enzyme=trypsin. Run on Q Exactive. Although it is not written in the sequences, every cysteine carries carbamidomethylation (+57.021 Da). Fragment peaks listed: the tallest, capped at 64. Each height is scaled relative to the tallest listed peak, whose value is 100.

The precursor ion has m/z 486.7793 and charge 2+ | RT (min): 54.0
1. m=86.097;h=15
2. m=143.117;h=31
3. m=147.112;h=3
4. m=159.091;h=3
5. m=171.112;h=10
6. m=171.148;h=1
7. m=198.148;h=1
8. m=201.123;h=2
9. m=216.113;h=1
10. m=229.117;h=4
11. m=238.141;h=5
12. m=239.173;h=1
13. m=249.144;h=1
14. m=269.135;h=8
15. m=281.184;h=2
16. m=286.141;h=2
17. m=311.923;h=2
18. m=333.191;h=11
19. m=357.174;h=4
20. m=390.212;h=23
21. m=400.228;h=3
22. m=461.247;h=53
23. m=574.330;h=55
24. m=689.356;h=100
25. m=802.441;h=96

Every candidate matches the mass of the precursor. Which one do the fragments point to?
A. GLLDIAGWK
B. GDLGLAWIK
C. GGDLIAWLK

Chosen: A (GLLDIAGWK). Looking at matched b and y ions, we get 8 for A, 2 for B and 1 for C.

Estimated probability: 0.99
Annotation:
imm(L/I)	86.097
a2	143.117
y1	147.112
imm(W)	159.091
b2	171.112
internal LD-CO	201.123
internal LD	229.117
y2	333.191
internal DIAG	357.174
y3	390.212
y4	461.247
y5	574.330
y6	689.356
y7	802.441